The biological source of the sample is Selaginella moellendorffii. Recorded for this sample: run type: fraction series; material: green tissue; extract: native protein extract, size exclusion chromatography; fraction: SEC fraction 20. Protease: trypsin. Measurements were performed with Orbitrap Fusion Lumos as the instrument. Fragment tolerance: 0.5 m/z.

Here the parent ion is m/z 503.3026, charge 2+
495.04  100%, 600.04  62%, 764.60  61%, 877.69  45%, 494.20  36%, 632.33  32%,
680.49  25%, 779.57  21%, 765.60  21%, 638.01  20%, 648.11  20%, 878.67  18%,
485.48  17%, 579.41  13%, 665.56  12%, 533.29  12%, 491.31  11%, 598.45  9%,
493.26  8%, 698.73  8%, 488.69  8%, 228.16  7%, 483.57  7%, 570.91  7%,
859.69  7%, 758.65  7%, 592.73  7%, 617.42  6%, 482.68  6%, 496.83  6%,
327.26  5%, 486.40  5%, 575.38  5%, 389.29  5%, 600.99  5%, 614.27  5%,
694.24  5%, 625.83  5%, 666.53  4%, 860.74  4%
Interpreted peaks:
y3+ +LEK	389.29
y5+ +FE	665.56
y6+ +V	764.60
y7+ +I	877.69
b5+	617.42
precursor-H2O++	494.20
y5+ iso1	666.53
y6+ iso1	765.60
y7+ iso1	878.67
Peptide matches:
#1 KIVFELEK - 0.98
Calculated mass: 1004.5906 Da
Bond coverage: 4 of 7
Measured neutral mass: 1004.591 Da